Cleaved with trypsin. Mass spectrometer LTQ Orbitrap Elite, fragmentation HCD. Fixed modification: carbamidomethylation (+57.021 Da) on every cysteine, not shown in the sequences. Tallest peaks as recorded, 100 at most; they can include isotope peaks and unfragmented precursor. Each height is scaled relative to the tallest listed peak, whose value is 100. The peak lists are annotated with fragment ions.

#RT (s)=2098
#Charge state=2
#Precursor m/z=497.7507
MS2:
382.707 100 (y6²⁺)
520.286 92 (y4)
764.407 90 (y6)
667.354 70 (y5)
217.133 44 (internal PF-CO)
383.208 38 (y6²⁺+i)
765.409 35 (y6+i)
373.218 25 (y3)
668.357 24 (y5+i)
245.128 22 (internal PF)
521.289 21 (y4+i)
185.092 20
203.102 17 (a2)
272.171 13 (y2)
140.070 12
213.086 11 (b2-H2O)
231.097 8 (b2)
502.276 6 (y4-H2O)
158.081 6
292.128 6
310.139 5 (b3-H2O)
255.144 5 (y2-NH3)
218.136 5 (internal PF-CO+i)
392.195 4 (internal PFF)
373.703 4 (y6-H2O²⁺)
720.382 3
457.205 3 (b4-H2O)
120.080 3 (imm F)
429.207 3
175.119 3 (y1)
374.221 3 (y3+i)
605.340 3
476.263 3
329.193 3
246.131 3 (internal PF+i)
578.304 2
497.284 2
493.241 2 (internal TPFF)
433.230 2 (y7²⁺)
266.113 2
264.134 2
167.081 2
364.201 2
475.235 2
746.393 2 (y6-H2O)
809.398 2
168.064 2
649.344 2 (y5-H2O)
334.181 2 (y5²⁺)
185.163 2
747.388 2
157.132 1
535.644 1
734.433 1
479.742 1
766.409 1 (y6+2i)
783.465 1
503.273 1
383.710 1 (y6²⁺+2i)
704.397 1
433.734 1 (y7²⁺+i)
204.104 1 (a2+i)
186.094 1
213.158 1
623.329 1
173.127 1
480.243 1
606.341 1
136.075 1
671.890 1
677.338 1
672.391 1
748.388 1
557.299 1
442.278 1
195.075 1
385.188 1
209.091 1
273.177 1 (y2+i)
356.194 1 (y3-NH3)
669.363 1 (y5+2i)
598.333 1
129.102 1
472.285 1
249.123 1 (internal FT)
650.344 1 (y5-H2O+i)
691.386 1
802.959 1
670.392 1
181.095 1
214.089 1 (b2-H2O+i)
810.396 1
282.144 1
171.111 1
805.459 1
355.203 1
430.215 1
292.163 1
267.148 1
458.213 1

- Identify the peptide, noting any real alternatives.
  {"ETPFFTPR": "almost certain"}

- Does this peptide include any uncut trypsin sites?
  None were missed.

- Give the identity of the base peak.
  m/z 382.707 = y6²⁺; the last 6 residues (PFFTPR), charge 2+.

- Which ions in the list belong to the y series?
  y1, y2, y3, y4, y5, y6 and y7.